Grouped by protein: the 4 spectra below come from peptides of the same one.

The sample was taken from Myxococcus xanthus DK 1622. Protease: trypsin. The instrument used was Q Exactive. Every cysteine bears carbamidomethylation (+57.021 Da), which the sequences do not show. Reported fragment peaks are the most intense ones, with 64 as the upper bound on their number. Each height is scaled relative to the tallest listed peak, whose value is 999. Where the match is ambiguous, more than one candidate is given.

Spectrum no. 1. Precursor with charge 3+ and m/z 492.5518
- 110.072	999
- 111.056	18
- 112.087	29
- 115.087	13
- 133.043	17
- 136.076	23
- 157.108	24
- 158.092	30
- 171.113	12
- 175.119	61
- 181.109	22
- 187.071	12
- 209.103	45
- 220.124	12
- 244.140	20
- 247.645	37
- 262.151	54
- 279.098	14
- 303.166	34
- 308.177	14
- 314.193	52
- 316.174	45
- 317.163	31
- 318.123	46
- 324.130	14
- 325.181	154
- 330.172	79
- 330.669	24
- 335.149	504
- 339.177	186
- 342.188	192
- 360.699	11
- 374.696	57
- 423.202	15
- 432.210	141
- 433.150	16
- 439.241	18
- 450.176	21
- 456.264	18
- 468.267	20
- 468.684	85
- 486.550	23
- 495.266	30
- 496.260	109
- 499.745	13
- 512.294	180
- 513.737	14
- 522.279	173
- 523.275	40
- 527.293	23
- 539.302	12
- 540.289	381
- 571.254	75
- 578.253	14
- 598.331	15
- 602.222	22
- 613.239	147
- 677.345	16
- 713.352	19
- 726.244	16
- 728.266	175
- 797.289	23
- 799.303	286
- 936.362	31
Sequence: RGGAPTHADYDCR
Conf.: confident
Peak identities:
- 110.072	999 <Imm-H>
- 111.056	18 <unassigned>
- 112.087	29 <Imm-R-NH3>
- 115.087	13 <unassigned>
- 133.043	17 <Imm-C(cam)>
- 136.076	23 <Imm-Y>
- 157.108	24 <y1-H2O>
- 158.092	30 <y1-NH3>
- 171.113	12 <unassigned>
- 175.119	61 <y1>
- 181.109	22 <internal HA-CO>
- 187.071	12 <internal AD>
- 209.103	45 <internal HA>
- 220.124	12 <b5^2>
- 244.140	20 <unassigned>
- 247.645	37 <unassigned>
- 262.151	54 <unassigned>
- 279.098	14 <internal DY>
- 303.166	34 <unassigned>
- 308.177	14 <unassigned>
- 314.193	52 <a4>
- 316.174	45 <unassigned>
- 317.163	31 <unassigned>
- 318.123	46 <y2-NH3>
- 324.130	14 <internal HAD>
- 325.181	154 <unassigned>
- 330.172	79 <b7-H2O^2>
- 330.669	24 <unassigned>
- 335.149	504 <y2>
- 339.177	186 <b7^2>
- 342.188	192 <b4>
- 360.699	11 <unassigned>
- 374.696	57 <b8^2>
- 423.202	15 <b9-H2O^2>
- 432.210	141 <b9^2>
- 433.150	16 <y3-NH3>
- 439.241	18 <b5>
- 450.176	21 <y3>
- 456.264	18 <unassigned>
- 468.267	20 <unassigned>
- 468.684	85 <y7^2>
- 486.550	23 <prec-H2O^3>
- 495.266	30 <unassigned>
- 496.260	109 <unassigned>
- 499.745	13 <unassigned>
- 512.294	180 <a6>
- 513.737	14 <b10^2>
- 522.279	173 <b6-H2O>
- 523.275	40 <unassigned>
- 527.293	23 <unassigned>
- 539.302	12 <unassigned>
- 540.289	381 <b6>
- 571.254	75 <b11^2>
- 578.253	14 <unassigned>
- 598.331	15 <unassigned>
- 602.222	22 <unassigned>
- 613.239	147 <y4>
- 677.345	16 <b7>
- 713.352	19 <unassigned>
- 726.244	16 <unassigned>
- 728.266	175 <y5>
- 797.289	23 <unassigned>
- 799.303	286 <y6>
- 936.362	31 <y7>

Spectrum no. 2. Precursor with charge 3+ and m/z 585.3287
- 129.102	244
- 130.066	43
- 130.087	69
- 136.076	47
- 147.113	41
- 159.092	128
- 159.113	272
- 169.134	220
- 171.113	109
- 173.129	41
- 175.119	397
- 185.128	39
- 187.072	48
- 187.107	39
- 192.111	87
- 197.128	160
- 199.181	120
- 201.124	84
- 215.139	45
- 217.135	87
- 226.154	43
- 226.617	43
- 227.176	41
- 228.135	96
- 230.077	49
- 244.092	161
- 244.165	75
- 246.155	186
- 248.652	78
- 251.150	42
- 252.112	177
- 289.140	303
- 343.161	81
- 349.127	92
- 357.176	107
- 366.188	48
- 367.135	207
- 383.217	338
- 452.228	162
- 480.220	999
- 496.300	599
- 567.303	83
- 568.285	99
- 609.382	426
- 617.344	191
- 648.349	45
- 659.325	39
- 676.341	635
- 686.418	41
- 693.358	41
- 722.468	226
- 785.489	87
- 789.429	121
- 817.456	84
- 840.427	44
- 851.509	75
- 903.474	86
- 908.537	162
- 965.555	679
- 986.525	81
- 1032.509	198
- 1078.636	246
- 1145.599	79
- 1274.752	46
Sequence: HNDIPVLGGELILHAR
Conf.: confident
Peak identities:
- 129.102	244 <unassigned>
- 130.066	43 <unassigned>
- 130.087	69 <unassigned>
- 136.076	47 <unassigned>
- 147.113	41 <unassigned>
- 159.092	128 <unassigned>
- 159.113	272 <unassigned>
- 169.134	220 <internal PV-CO>
- 171.113	109 <internal LG>
- 173.129	41 <unassigned>
- 175.119	397 <y1>
- 185.128	39 <unassigned>
- 187.072	48 <internal GE>
- 187.107	39 <unassigned>
- 192.111	87 <y3^2>
- 197.128	160 <internal PV>
- 199.181	120 <internal LI-CO>
- 201.124	84 <unassigned>
- 215.139	45 <unassigned>
- 217.135	87 <unassigned>
- 226.154	43 <unassigned>
- 226.617	43 <unassigned>
- 227.176	41 <internal LI>
- 228.135	96 <internal LGG>
- 230.077	49 <internal ND>
- 244.092	161 <internal GGE>
- 244.165	75 <unassigned>
- 246.155	186 <y2>
- 248.652	78 <y4^2>
- 251.150	42 <internal LH>
- 252.112	177 <b2>
- 289.140	303 <b5^2>
- 343.161	81 <internal NDI>
- 349.127	92 <b3-H2O>
- 357.176	107 <internal LGGE>
- 366.188	48 <y3-NH3>
- 367.135	207 <b3>
- 383.217	338 <y3>
- 452.228	162 <a4>
- 480.220	999 <b4>
- 496.300	599 <y4>
- 567.303	83 <unassigned>
- 568.285	99 <unassigned>
- 609.382	426 <y5>
- 617.344	191 <unassigned>
- 648.349	45 <a6>
- 659.325	39 <b6-NH3>
- 676.341	635 <b6>
- 686.418	41 <unassigned>
- 693.358	41 <unassigned>
- 722.468	226 <y6>
- 785.489	87 <unassigned>
- 789.429	121 <b7>
- 817.456	84 <unassigned>
- 840.427	44 <unassigned>
- 851.509	75 <y7>
- 903.474	86 <b9>
- 908.537	162 <y8>
- 965.555	679 <y9>
- 986.525	81 <unassigned>
- 1032.509	198 <b10>
- 1078.636	246 <y10>
- 1145.599	79 <b11>
- 1274.752	46 <y12>

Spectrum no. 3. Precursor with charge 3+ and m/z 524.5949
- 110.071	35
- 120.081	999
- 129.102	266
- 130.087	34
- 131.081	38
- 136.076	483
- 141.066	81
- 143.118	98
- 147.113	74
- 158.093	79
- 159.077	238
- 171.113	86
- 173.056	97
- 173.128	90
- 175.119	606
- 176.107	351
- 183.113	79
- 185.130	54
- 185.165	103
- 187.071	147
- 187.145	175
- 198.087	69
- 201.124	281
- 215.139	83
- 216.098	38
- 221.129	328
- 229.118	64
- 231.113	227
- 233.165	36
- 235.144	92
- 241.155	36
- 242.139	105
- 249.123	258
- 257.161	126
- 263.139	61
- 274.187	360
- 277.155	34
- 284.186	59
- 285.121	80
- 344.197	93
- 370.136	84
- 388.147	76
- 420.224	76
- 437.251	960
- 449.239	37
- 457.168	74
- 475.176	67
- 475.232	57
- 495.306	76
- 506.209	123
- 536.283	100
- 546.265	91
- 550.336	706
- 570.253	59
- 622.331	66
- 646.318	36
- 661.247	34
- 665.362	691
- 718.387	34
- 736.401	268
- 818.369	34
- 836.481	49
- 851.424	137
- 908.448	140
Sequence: FTLSGGTGDADLYVR
Conf.: confident
Peak identities:
- 110.071	35 <unassigned>
- 120.081	999 <Imm-F>
- 129.102	266 <unassigned>
- 130.087	34 <unassigned>
- 131.081	38 <internal GT-CO>
- 136.076	483 <Imm-Y>
- 141.066	81 <internal GT-H2O>
- 143.118	98 <unassigned>
- 147.113	74 <unassigned>
- 158.093	79 <y1-NH3>
- 159.077	238 <internal GT>
- 171.113	86 <unassigned>
- 173.056	97 <internal GD>
- 173.128	90 <internal LS-CO>
- 175.119	606 <y1>
- 176.107	351 <unassigned>
- 183.113	79 <internal LS-H2O>
- 185.130	54 <unassigned>
- 185.165	103 <unassigned>
- 187.071	147 <internal DA>
- 187.145	175 <internal TL-CO>
- 198.087	69 <internal GGT-H2O>
- 201.124	281 <internal LS>
- 215.139	83 <internal TL>
- 216.098	38 <internal GGT>
- 221.129	328 <a2>
- 229.118	64 <internal DL>
- 231.113	227 <b2-H2O>
- 233.165	36 <unassigned>
- 235.144	92 <internal YV-CO>
- 241.155	36 <unassigned>
- 242.139	105 <unassigned>
- 249.123	258 <b2>
- 257.161	126 <y2-NH3>
- 263.139	61 <internal YV>
- 274.187	360 <y2>
- 277.155	34 <internal LY>
- 284.186	59 <unassigned>
- 285.121	80 <unassigned>
- 344.197	93 <b3-H2O>
- 370.136	84 <unassigned>
- 388.147	76 <unassigned>
- 420.224	76 <y3-NH3>
- 437.251	960 <y3>
- 449.239	37 <b4>
- 457.168	74 <unassigned>
- 475.176	67 <unassigned>
- 475.232	57 <unassigned>
- 495.306	76 <unassigned>
- 506.209	123 <unassigned>
- 536.283	100 <unassigned>
- 546.265	91 <unassigned>
- 550.336	706 <y4>
- 570.253	59 <unassigned>
- 622.331	66 <unassigned>
- 646.318	36 <b7-H2O>
- 661.247	34 <unassigned>
- 665.362	691 <y5>
- 718.387	34 <y6-H2O>
- 736.401	268 <y6>
- 818.369	34 <b9-H2O>
- 836.481	49 <unassigned>
- 851.424	137 <y7>
- 908.448	140 <y8>

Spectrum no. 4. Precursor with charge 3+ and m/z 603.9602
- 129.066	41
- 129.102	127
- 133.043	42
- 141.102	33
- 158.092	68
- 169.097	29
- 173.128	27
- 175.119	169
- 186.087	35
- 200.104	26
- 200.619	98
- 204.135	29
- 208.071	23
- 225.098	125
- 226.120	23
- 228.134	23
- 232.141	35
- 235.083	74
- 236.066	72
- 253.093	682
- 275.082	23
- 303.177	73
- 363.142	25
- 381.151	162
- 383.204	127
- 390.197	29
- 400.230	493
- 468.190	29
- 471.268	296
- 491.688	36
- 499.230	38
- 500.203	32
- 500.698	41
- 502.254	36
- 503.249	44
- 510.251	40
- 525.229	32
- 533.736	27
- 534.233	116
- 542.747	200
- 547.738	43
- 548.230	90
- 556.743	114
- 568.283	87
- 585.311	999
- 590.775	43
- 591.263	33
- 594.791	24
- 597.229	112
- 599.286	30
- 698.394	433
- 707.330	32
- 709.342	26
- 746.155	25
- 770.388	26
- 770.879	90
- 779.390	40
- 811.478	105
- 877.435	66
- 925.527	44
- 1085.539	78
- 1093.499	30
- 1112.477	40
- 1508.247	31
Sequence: DHQSEKCNLINAPAGR
Conf.: confident
Peak identities:
- 129.066	41 <internal AG>
- 129.102	127 <unassigned>
- 133.043	42 <Imm-C(cam)>
- 141.102	33 <internal AP-CO>
- 158.092	68 <y1-NH3>
- 169.097	29 <internal AP>
- 173.128	27 <unassigned>
- 175.119	169 <y1>
- 186.087	35 <internal NA>
- 200.104	26 <unassigned>
- 200.619	98 <y4^2>
- 204.135	29 <unassigned>
- 208.071	23 <unassigned>
- 225.098	125 <a2>
- 226.120	23 <internal PAG>
- 228.134	23 <internal NL>
- 232.141	35 <y2>
- 235.083	74 <b2-H2O>
- 236.066	72 <unassigned>
- 253.093	682 <b2>
- 275.082	23 <internal CN>
- 303.177	73 <y3>
- 363.142	25 <b3-H2O>
- 381.151	162 <b3>
- 383.204	127 <y4-NH3>
- 390.197	29 <unassigned>
- 400.230	493 <y4>
- 468.190	29 <b4>
- 471.268	296 <y5>
- 491.688	36 <b8-NH3^2>
- 499.230	38 <unassigned>
- 500.203	32 <b8^2>
- 500.698	41 <unassigned>
- 502.254	36 <unassigned>
- 503.249	44 <unassigned>
- 510.251	40 <unassigned>
- 525.229	32 <unassigned>
- 533.736	27 <unassigned>
- 534.233	116 <unassigned>
- 542.747	200 <unassigned>
- 547.738	43 <b9-H2O^2>
- 548.230	90 <b9-NH3^2>
- 556.743	114 <b9^2>
- 568.283	87 <y6-NH3>
- 585.311	999 <y6>
- 590.775	43 <unassigned>
- 591.263	33 <unassigned>
- 594.791	24 <unassigned>
- 597.229	112 <b5>
- 599.286	30 <unassigned>
- 698.394	433 <y7>
- 707.330	32 <unassigned>
- 709.342	26 <unassigned>
- 746.155	25 <unassigned>
- 770.388	26 <y14-H2O^2>
- 770.879	90 <y14-NH3^2>
- 779.390	40 <y14^2>
- 811.478	105 <y8>
- 877.435	66 <unassigned>
- 925.527	44 <y9>
- 1085.539	78 <unassigned>
- 1093.499	30 <unassigned>
- 1112.477	40 <b9>
- 1508.247	31 <unassigned>

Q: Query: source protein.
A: Matrix-associated zinc metalloprotease FibA (fibA, Q1CZD2).

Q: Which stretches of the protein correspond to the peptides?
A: HNDIPVLGGELILHAR (122-137), FTLSGGTGDADLYVR (561-575), RGGAPTHADYDCR (686-698), DHQSEKCNLINAPAGR (702-717).

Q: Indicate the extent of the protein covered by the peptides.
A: Sequence coverage is 8% (60 of 744 residues).